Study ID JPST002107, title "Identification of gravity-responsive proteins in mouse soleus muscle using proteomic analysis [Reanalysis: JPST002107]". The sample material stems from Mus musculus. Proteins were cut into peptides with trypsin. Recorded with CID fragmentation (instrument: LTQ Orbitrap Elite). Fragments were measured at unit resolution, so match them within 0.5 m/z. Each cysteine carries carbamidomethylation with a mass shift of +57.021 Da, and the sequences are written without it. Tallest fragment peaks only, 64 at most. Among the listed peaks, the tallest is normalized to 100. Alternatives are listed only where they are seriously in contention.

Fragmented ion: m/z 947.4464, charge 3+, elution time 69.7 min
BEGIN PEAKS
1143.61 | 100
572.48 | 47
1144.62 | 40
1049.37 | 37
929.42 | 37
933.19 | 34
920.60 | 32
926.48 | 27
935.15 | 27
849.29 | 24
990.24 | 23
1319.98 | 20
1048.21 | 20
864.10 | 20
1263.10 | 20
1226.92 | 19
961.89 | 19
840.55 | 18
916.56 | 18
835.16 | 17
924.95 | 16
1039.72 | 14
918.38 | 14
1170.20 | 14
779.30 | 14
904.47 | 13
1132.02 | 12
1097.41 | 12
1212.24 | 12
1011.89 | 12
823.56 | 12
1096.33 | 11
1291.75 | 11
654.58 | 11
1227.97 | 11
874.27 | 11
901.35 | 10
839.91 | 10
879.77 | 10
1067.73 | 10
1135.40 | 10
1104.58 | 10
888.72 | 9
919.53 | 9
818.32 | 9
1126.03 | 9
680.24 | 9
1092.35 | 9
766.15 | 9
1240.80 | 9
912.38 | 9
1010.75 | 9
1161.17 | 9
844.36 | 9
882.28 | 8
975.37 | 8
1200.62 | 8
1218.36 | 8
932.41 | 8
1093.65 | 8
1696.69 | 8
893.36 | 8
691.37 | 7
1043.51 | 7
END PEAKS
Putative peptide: unassigned
Measured neutral mass: 2839.317 Da